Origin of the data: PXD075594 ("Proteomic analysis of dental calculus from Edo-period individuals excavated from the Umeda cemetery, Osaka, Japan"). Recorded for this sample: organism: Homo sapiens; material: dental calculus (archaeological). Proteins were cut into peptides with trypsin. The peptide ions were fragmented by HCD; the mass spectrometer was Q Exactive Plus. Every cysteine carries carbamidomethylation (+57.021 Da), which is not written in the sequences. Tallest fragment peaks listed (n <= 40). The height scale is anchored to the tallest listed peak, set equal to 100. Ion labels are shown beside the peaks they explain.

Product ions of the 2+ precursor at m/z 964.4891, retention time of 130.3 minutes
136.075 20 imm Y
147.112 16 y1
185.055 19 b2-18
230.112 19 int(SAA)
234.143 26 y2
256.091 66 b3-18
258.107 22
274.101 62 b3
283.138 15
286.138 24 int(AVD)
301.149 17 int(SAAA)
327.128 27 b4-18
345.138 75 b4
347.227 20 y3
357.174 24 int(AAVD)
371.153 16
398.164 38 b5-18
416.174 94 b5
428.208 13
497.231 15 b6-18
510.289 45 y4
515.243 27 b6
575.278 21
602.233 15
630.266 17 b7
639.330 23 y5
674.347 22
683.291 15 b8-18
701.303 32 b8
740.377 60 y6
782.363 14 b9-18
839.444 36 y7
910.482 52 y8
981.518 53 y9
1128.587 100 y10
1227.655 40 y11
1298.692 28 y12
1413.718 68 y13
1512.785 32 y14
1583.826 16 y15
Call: DSAAAVDAVFAAVTEYLSK (99%)
Modified residues: none
Molecular formula: C86H134N20O30
Calculated mass: 1926.9575 Da
Error: +3.2 ppm
Intensity explained: 91%
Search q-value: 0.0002
Order not fixed by the main ion series: D1-A3